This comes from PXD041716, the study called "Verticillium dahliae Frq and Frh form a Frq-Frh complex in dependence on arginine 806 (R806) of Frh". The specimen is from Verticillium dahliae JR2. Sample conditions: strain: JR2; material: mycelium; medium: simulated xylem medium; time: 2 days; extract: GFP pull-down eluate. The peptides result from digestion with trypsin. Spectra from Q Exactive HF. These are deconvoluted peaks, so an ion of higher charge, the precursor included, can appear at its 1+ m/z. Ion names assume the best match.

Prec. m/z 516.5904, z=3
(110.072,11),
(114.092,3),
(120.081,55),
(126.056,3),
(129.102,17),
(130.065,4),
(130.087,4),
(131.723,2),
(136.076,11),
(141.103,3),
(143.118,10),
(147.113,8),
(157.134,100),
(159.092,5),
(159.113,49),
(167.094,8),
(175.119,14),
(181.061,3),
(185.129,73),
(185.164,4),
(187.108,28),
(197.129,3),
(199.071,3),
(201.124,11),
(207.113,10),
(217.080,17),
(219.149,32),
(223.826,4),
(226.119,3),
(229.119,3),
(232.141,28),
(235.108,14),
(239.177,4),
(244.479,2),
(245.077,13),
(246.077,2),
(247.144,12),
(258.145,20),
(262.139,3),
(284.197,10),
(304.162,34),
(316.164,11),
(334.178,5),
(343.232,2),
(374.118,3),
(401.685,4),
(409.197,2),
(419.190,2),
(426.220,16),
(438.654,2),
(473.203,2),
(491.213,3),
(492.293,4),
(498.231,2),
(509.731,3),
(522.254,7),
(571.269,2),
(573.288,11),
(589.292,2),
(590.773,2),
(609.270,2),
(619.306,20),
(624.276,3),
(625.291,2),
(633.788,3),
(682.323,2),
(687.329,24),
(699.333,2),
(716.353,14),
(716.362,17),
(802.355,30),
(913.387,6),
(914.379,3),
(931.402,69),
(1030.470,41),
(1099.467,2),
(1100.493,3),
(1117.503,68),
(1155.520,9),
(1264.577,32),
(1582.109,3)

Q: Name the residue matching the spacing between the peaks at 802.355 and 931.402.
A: The difference is 129.047, which corresponds to glutamate (E), residue mass 129.043.

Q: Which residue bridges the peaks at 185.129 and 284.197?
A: The residue mass of valine (V) is 99.068, which matches the gap of 99.068.

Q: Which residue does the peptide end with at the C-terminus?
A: Arginine, symbol R.

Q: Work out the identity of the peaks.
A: 157.134 a2, 185.129 b2, 931.402 y7, 1117.503 y9, 120.081 imm F, 159.113 int. SV-CO, 1030.470 y8, 1264.577 y10, 219.149 int. VF-CO, 802.355 y6, 187.108 int. SV, 232.141 y2, 687.329 y5, 217.080 int. ED-CO, 426.220 y3, 175.119 y1, 235.108 int. FS, 245.077 int. ED, 247.144 int. VF, 316.164 int. VFS-H2O, 573.288 y4, 110.072 imm H, 201.124 int. VE-CO, 284.197 b3, 207.113 int. FS-CO, 913.387 y7-H2O, 334.178 int. VFS, 401.685 y6++, 624.276 y10-NH3++, 914.379 y7-NH3, 229.119 int. VE, 682.323 y11++, 409.197 y3-NH3

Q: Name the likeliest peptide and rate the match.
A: ALVFSVEDNFH(cam)GR
Posterior probability: 0.90

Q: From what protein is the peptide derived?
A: Ornithine aminotransferase (BJF96_g1823, A0A2J8F4Y4), residues 152 to 164.

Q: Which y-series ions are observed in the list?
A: y1, y2, y3, y4, y5, y6, y7, y8, y9, y10 and y11.

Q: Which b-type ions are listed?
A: b2 and b3.

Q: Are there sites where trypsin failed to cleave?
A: The peptide contains none.